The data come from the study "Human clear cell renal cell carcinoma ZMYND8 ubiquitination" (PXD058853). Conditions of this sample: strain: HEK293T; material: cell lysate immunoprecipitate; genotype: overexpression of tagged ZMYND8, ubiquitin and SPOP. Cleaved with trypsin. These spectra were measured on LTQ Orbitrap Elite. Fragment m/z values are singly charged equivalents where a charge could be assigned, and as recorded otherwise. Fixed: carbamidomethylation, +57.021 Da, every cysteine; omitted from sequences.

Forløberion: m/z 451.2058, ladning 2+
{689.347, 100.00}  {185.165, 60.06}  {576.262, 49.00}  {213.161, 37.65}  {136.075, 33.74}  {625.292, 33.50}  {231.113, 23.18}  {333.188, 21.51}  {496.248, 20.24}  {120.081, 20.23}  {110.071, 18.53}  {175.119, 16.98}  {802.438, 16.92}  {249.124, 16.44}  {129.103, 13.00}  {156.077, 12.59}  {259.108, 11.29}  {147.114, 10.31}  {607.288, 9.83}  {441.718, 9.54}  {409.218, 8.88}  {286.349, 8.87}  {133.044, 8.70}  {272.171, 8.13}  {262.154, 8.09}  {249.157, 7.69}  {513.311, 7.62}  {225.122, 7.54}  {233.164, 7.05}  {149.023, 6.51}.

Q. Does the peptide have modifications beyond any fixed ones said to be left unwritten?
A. No modification to report.

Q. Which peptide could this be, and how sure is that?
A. EFEYASR
Confidence: 99%
Not ruled out: none close

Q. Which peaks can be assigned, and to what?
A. {"175.119": "y1", "262.154": "y2", "333.188": "y3", "496.248": "y4", "625.292": "y5", "607.288": "y5-H2O", "259.108": "b2-H2O", "249.124": "a2", "120.081": "immonium F", "136.075": "immonium Y"}

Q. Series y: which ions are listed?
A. y1, y2, y3, y4 and y5.